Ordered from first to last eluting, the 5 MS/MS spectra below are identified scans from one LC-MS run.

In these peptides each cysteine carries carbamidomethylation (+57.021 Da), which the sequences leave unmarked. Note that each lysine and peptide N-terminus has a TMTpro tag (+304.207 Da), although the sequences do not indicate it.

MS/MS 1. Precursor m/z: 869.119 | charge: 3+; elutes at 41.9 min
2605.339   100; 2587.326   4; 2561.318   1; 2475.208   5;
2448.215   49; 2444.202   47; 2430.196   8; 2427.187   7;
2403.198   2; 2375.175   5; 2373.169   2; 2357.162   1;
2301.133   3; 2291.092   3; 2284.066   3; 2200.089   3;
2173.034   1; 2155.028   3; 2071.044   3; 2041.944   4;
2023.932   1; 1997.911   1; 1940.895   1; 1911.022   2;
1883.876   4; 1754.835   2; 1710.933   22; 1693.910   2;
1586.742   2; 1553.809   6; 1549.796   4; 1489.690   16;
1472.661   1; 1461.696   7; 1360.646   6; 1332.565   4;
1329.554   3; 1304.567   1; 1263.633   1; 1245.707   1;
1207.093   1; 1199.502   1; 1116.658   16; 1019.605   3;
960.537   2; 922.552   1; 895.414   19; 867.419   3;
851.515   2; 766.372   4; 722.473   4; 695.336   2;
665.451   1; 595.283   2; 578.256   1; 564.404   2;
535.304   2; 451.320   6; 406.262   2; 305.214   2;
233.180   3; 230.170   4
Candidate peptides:
- TECAEPPRDEPPAEGTLK, probability 0.99
Formula: C99[13C]14H183N25[15N]4O38S | Matched intensity: 59% | Bonds covered: 14 of 17 | From protein: Serine/threonine-protein phosphatase 5 (Ppp5c, P53042) | Order not shown by the fragments: P6-D9
Ion assignments: 305.214 = tag ion | 406.262 = b1 | 451.320 = y1 | 535.304 = b2 | 564.404 = y2 | 595.283 = internal PPRDE | 665.451 = y3 | 695.336 = b3 | 722.473 = y4 | 766.372 = b4 | 851.515 = y5 | 867.419 = a5 | 895.414 = b5 | 922.552 = y6 | 1019.605 = y7 | 1116.658 = y8 | 1245.707 = y9 | 1360.646 = b9 | 1461.696 = a10 | 1472.661 = b10-NH3 | 1489.690 = b10 | 1586.742 = b11 | 1693.910 = y13-NH3 | 1710.933 = y13 | 1754.835 = b13 | 1883.876 = b14 | 1911.022 = y15 | 1940.895 = b15 | 2023.932 = b16-H2O | 2041.944 = b16 | 2071.044 = y16 | 2155.028 = b17 | 2200.089 = y17 | 2605.339 = precursor

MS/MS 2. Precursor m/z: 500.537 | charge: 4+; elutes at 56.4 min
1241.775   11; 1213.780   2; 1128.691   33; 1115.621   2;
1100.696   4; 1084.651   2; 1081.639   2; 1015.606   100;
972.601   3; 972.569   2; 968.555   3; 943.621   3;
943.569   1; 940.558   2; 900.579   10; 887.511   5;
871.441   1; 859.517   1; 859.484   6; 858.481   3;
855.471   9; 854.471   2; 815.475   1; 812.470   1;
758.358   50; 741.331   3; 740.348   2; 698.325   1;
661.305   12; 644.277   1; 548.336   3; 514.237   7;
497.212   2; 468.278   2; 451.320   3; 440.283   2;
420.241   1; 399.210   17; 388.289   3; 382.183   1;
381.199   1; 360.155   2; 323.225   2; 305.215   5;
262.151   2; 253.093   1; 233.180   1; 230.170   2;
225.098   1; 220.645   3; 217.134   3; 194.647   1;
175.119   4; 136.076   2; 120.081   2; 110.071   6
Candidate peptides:
- YKDILPFDHSR, probability 0.99
Formula: C80[13C]14H145N19[15N]4O24 | Matched intensity: 81% | Bonds covered: 10 of 10 | Order not shown by the fragments: none
Ion assignments: 110.071 = imm H | 120.081 = imm F | 136.076 = imm Y | 175.119 = y1 | 225.098 = internal HS | 253.093 = internal DH | 262.151 = y2 | 305.215 = tag ion | 360.155 = internal PFD | 381.199 = y3-H2O | 382.183 = y3-NH3 | 399.210 = y3 | 440.283 = a1 | 468.278 = b1 | 497.212 = y4-NH3 | 514.237 = y4 | 548.336 = internal KD | 644.277 = y5-NH3 | 661.305 = y5 | 740.348 = y6-H2O | 741.331 = y6-NH3 | 758.358 = y6 | 871.441 = y7 | 900.579 = b2 | 1015.606 = b3 | 1100.696 = a4 | 1128.691 = b4 | 1213.780 = a5 | 1241.775 = b5

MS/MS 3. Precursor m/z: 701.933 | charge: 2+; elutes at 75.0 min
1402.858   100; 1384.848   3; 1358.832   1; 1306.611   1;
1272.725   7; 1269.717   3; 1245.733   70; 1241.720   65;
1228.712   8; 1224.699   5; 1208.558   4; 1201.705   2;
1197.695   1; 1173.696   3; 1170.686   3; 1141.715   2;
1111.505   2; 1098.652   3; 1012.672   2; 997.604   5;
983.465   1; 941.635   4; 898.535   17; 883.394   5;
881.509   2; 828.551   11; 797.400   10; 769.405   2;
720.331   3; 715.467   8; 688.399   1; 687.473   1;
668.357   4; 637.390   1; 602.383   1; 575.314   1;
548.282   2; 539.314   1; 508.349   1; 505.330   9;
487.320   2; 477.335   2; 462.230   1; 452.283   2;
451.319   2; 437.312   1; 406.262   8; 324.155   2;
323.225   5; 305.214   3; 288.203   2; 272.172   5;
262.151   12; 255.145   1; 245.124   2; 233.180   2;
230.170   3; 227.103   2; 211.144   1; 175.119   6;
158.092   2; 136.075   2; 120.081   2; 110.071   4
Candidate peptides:
- TVPLLLAESR, probability 0.99
Formula: C57[13C]7H112N14[15N]2O18 | Matched intensity: 46% | Bonds covered: 9 of 9 | From protein: Vacuolar protein sorting 13 homolog C (Vps13c, A0A8I5ZMR7) | Order not shown by the fragments: none
Ion assignments: 158.092 = y1-NH3 | 175.119 = y1 | 245.124 = y2-NH3 | 262.151 = y2 | 305.214 = tag ion | 406.262 = b1 | 437.312 = internal PLLL | 462.230 = y4 | 477.335 = a2 | 487.320 = b2-H2O | 505.330 = b2 | 508.349 = internal PLLLA | 575.314 = y5 | 602.383 = b3 | 637.390 = internal PLLLAE | 687.473 = a4 | 688.399 = y6 | 715.467 = b4 | 828.551 = b5 | 881.509 = y8-NH3 | 898.535 = y8 | 941.635 = b6 | 997.604 = y9 | 1012.672 = b7 | 1141.715 = b8 | 1402.858 = precursor

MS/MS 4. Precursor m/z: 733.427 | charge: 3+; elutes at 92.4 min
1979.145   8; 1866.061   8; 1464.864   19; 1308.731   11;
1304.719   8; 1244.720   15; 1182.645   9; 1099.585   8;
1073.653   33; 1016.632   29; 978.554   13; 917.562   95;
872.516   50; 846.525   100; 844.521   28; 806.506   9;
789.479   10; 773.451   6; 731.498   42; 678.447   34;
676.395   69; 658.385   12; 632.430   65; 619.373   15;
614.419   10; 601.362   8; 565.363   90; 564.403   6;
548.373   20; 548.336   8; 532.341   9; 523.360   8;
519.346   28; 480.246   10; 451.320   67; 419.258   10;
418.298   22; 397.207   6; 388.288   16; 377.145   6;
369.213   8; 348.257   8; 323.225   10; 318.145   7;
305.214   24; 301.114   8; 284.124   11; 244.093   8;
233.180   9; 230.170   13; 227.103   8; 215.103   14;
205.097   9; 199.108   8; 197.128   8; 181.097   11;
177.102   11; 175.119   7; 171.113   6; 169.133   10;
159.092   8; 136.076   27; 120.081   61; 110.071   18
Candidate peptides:
- LTIVDAVGFGDQINK, probability 0.99
Formula: C87[13C]14H166N20[15N]4O29 | Matched intensity: 61% | Bonds covered: 13 of 14 | From protein: Septin-8 (Septin8, B0BNF1) | Order not shown by the fragments: G10-D11
Ion assignments: 120.081 = imm F | 171.113 = internal AV | 177.102 = internal GF-CO | 205.097 = internal GF | 215.103 = internal VD | 244.093 = internal DQ | 301.114 = internal GDQ | 305.214 = tag ion | 377.145 = internal GFGD | 418.298 = b1 | 451.320 = y1 | 519.346 = b2 | 548.336 = y2-NH3 | 565.363 = y2 | 614.419 = b3-H2O | 632.430 = b3 | 678.447 = y3 | 731.498 = b4 | 789.479 = y4-NH3 | 806.506 = y4 | 846.525 = b5 | 917.562 = b6 | 978.554 = y6 | 1016.632 = b7 | 1073.653 = b8 | 1182.645 = y8

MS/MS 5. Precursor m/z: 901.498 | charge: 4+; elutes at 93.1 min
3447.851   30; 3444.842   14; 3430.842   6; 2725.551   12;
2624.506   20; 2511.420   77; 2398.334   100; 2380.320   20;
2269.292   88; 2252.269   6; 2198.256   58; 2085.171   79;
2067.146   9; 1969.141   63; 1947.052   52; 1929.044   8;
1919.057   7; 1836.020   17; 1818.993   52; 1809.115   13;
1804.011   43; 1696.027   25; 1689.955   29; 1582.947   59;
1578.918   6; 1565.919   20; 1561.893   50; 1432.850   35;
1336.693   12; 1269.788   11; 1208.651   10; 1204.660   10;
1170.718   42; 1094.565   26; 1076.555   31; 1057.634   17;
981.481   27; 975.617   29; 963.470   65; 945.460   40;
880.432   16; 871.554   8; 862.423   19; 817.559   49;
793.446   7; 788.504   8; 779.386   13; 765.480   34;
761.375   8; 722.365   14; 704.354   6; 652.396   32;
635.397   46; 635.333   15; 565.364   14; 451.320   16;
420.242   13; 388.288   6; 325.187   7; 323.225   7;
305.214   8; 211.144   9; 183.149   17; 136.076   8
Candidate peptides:
- DGSASGTTLLEALDCILPPTRPTDKPLR, probability 0.90
Formula: C144[13C]14H266N38[15N]4O50S | Matched intensity: 19% | Bonds covered: 9 of 27 | Order not shown by the fragments: G2-A4, L10-E11, A12-D24, K25-R28
Ion assignments: 305.214 = tag ion | 420.242 = b1 | 635.333 = b4 | 704.354 = b5-H2O | 722.365 = b5 | 761.375 = b6-H2O | 779.386 = b6 | 817.559 = y4 | 862.423 = b7-H2O | 880.432 = b7 | 963.470 = b8-H2O | 981.481 = b8 | 1076.555 = b9-H2O | 1094.565 = b9 | 1336.693 = b11

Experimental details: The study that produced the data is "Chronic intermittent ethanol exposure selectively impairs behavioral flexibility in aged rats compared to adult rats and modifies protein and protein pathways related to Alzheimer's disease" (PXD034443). The biological source of the sample is Rattus norvegicus. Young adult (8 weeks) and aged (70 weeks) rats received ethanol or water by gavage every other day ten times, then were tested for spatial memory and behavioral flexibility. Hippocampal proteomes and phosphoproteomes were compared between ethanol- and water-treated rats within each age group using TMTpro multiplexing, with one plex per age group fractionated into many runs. Sample details: material: hippocampus; time: aged (70 weeks old at start); tmt mix: ethanol gavage and water gavage rats; fraction: 11. Digest: trypsin. Source instrument: Q Exactive HF.